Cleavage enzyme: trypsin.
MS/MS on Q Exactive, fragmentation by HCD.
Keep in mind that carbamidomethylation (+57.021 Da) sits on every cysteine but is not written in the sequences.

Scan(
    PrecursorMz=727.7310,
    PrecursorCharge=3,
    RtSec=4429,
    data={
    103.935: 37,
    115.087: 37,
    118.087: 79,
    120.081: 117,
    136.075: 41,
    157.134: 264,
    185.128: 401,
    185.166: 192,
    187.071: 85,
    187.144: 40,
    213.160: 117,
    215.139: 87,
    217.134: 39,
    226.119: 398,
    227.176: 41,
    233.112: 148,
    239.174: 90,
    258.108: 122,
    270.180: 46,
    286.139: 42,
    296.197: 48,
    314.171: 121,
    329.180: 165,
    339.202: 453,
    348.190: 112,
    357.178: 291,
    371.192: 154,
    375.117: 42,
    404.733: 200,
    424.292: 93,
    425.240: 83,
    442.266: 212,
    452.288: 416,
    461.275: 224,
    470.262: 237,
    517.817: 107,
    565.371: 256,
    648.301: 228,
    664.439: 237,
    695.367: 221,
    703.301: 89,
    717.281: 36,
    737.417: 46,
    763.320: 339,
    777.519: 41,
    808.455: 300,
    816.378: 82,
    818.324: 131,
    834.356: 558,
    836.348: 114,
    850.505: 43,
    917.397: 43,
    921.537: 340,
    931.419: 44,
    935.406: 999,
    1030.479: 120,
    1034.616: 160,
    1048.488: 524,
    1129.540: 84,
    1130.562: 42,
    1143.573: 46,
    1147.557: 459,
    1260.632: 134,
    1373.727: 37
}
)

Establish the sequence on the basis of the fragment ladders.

The precursor at m/z 727.7310 with charge 3+ has a neutral mass of 2180.171 Da.

Start at 19.018 (water plus a proton) and follow the y series from the C-terminus:
y1 118.087: +99.069 = V
y2 233.112: +115.025 = D
y ion 648.301: +415.189 = a gap that this step does not resolve
y ion 763.320: +115.019 = D
y ion 834.356: +71.036 = A
y ion 935.406: +101.050 = T
y ion 1048.488: +113.082 = L/I
y ion 1147.557: +99.069 = V
y ion 1260.632: +113.075 = L/I
y ion 1373.727: +113.095 = L/I
End of the y ladder to MH+: 807.45 = a gap that this step does not resolve

Beginning at a proton (1.007), read the b ions from the N-terminus:
b2 185.128: +184.121 = maybe A + L/I; order not shown
b3 314.171: +129.043 = E
b4 371.192: +57.021 = G
b5 470.262: +99.070 = V
b7 695.367: +225.105 = maybe P + Q; order not shown
b8 808.455: +113.088 = L/I
b9 921.537: +113.082 = L/I
b10 1034.616: +113.079 = L/I

These singly charged ions give only part of the sequence: <184.121>EGV<225.105>LLLVLTAD<415.189>DV. Read L as L or I.

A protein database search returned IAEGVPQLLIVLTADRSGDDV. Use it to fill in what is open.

The gap of 184.121 is IA, calculated 184.121.
The gap of 225.105 is PQ, calculated 225.111.
The gap of 415.189 is RSGD, calculated 415.182.
Total: 2180.169 Da calculated, 2180.171 Da from the precursor.

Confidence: 99%
Labelled peaks: y_1 (118.087), y_2 (233.112), y_6 (648.301), y_7 (763.320), y_8 (834.356), y_9 (935.406), y_10 (1048.488), y_11 (1147.557), y_12 (1260.632), y_13 (1373.727), b_2 (185.128), b_3 (314.171), b_4 (371.192), b_5 (470.262), b_7 (695.367), b_8 (808.455), b_9 (921.537), b_10 (1034.616), y_9-H2O (917.397), y_10-H2O (1030.479), y_11-H2O (1129.540), a_2 (157.134), a_5 (442.266), int(IV-CO) (185.166), int(EG) (187.071), int(LT-CO) (187.144), int(IV) (213.160), int(LT) (215.139), int(PQ) (226.119), int(LL) (227.176), int(AEG) (258.108), int(EGV) (286.139), int(PQL) (339.202), int(AEGV) (357.178), int(SGDD) (375.117), int(PQLL) (452.288), int(PQLLI) (565.371), int(PQLLIV) (664.439)